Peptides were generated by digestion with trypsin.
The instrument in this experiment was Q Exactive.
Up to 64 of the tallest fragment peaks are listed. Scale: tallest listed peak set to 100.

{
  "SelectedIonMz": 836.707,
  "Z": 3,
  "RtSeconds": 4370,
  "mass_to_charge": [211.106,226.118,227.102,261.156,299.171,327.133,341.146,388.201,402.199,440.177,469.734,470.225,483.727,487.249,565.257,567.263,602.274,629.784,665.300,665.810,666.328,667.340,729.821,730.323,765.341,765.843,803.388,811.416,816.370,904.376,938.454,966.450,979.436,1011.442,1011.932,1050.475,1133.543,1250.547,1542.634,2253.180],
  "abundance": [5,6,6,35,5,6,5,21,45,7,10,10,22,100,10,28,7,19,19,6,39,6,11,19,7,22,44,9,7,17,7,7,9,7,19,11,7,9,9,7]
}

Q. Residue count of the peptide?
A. 21 amino acid residues.

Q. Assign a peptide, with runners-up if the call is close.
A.
#1 RSHGEVHYYEAEAYDVDPENK (confident, 99%)

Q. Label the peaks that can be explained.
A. 487.249: y4, 402.199: b7++, 803.388: b7, 666.328: b6, 261.156: y2, 567.263: b5, 483.727: b8++, 629.784: b10++, 665.300: b11++, 730.323: b12++ M+1, 904.376: b15++, 1050.475: y9, 729.821: b12++, 565.257: b9++, 470.225: y4-NH3, 1250.547: y11, 979.436: y8, 1542.634: y13, 966.450: b8, 816.370: y7, 938.454: a8, 602.274: y5, 765.341: b13++, 1011.442: b17++, 327.133: YY internal, 227.102: PE internal, 341.146: PEN internal

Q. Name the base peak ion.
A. The signal at m/z 487.249 is annotated y4: the last 4 residues (PENK), charge 1+.

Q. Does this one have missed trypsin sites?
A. Missed sites: 1, after R1.

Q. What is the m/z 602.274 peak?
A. m/z 602.274 corresponds to y5, i.e. the last 5 residues (DPENK), charge 1+.